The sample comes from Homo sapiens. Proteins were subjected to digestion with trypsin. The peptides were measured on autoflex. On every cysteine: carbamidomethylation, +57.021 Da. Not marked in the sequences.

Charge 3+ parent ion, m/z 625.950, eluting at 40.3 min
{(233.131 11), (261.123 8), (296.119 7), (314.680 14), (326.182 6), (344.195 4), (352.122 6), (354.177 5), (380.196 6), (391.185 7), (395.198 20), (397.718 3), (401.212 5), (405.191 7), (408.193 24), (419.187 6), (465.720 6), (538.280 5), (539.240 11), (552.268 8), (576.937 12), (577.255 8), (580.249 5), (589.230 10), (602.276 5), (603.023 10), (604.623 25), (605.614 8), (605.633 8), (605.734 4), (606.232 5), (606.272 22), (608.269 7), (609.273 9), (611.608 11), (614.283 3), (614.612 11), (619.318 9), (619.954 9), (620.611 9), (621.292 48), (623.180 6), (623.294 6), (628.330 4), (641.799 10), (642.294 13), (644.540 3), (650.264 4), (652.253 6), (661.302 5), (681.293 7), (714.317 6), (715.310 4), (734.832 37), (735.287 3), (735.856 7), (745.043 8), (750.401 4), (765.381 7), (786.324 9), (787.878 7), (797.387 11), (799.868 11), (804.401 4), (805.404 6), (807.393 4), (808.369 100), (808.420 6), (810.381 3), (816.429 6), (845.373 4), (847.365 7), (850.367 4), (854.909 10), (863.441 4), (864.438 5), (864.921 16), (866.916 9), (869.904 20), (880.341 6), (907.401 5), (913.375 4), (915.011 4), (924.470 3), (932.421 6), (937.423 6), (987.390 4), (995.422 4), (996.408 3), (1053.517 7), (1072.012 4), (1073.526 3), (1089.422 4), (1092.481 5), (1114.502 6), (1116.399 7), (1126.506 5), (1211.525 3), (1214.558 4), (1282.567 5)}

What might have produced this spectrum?
M(+15.99)LFWACSTNKPEGYR (confidence 99%)

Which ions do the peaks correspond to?
mz,ion
233.131,a2
261.123,b2
344.195,b3-CH4SO
380.196,a3
395.198,y3
405.191,internal FWA
408.193,b3
576.937,y14³⁺
604.623,precursor-CH4SO³⁺
606.272,y10²⁺
619.954,precursor-H2O³⁺
621.292,y5
641.799,y11²⁺
734.832,y12²⁺
799.868,y13-NH3²⁺
808.369,y13²⁺
863.441,y7
864.921,y14²⁺
995.422,b8-H2O
1211.525,y10
1282.567,y11